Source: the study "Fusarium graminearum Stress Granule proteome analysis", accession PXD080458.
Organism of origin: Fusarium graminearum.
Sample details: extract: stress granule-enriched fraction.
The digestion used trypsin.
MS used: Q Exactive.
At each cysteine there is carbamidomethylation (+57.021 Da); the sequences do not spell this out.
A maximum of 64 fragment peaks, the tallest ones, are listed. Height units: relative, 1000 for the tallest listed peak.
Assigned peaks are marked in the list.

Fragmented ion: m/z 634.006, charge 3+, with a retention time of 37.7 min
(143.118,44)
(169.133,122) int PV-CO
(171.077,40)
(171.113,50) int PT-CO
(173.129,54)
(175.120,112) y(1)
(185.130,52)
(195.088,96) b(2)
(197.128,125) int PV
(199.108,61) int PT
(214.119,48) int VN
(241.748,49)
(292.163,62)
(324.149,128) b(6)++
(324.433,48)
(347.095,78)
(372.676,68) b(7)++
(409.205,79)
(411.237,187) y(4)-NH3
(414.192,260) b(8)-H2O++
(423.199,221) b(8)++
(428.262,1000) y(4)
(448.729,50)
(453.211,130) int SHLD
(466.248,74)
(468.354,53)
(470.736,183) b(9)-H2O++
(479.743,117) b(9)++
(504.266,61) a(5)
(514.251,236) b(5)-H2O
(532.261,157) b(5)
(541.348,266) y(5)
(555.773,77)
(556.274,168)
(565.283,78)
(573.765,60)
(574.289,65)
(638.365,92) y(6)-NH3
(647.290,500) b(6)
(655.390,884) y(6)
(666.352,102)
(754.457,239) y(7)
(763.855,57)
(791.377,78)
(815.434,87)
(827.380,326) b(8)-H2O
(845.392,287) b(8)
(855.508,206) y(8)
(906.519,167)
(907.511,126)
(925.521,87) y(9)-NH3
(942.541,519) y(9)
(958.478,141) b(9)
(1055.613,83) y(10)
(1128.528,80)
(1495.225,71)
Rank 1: GHSHLDPTISTVNIPVGR
Conf.: 99%
Other contenders: nothing close
Mods: none; Chemical formula: C82H134N26O26; Monoisotopic mass: 1898.9963 Da; Explained intensity: 79%